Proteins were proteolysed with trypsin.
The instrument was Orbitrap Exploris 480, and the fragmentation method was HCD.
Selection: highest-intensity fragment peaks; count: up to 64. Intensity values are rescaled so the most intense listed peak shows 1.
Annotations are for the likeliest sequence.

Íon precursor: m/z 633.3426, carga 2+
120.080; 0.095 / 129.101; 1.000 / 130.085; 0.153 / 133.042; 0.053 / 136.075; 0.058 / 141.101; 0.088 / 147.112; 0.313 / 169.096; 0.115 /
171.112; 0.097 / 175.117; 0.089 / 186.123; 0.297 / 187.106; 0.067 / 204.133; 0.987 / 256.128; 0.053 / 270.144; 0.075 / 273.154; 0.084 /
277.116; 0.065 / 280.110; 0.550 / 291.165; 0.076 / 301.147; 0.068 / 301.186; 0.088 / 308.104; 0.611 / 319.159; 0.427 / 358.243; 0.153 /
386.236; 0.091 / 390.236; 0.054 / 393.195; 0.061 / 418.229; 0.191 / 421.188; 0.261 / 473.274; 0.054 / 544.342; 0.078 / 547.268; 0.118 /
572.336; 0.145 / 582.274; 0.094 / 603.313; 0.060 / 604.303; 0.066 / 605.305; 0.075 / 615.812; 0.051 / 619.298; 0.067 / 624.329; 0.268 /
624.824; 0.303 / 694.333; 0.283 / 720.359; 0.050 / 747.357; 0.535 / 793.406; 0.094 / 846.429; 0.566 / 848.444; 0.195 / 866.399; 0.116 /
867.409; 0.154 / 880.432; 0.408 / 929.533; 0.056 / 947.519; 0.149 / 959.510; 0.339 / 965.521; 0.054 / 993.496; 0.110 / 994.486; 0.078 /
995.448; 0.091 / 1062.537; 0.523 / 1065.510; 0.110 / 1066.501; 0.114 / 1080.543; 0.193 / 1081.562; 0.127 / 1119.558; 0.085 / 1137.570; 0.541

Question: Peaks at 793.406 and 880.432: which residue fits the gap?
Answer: That is a gap of 87.026, so it matches serine (S) (residue mass 87.032).

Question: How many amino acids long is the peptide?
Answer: 12 residues in total.

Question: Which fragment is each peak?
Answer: y1 +K = 147.112, y2 +G = 204.133, y3 +D = 319.159, y4 +V = 418.229, y5 +E = 547.268, y6 +F = 694.333, y7 +V = 793.406, y8 +S = 880.432, y10 +SI = 1080.543, y11 +G = 1137.570, b2 +KG = 186.123, b3 +S = 273.154, b4 +I = 386.236, b5 +S = 473.274, b6 +V = 572.336, b8 +FE = 848.444, b9 +V = 947.519, b10 +D = 1062.537, b11 +G = 1119.558, y1-H2O = 129.101, y1-NH3 = 130.085, y2-NH3 = 187.106, y3-H2O = 301.147, b2-NH3 = 169.096, b3-NH3 = 256.128, a4 = 358.243, a6 = 544.342, precursor-H2O²⁺ = 624.329, precursor-NH3²⁺ = 624.824, int(FE) = 277.116, Imm-F = 120.080

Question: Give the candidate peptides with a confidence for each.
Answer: KGSISVFEVDGK
Probability correct: 99%
Other candidates: none